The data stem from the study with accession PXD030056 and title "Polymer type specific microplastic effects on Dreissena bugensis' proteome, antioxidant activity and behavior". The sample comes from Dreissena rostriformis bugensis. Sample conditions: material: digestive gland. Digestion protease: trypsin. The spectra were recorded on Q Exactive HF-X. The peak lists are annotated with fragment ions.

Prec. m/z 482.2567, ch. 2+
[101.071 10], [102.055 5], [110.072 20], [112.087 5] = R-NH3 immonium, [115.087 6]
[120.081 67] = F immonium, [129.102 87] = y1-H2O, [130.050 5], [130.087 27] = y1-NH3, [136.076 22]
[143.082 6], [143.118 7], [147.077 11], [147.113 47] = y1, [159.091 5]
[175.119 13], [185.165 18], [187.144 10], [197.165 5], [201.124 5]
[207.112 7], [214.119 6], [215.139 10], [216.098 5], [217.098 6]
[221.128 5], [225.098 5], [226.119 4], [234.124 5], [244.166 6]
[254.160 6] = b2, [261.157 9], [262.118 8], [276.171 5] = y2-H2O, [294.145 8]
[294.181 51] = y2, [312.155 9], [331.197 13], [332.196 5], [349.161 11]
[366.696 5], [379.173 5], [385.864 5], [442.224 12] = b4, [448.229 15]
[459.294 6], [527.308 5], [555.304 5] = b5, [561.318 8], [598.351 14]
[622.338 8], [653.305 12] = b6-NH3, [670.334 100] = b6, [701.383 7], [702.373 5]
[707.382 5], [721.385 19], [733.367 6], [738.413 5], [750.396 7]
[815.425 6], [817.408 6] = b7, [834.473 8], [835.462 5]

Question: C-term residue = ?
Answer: Lysine (K).

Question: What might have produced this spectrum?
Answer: RPGMLDFK - 98%

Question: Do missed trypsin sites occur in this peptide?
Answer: Missed sites: 0.

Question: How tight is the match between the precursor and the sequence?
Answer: m/z (calc) = 482.2577; error = -2.0 ppm.

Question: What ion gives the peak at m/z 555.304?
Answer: The identity of the m/z 555.304 peak is b5: the first 5 residues (RPGML), charge 1+.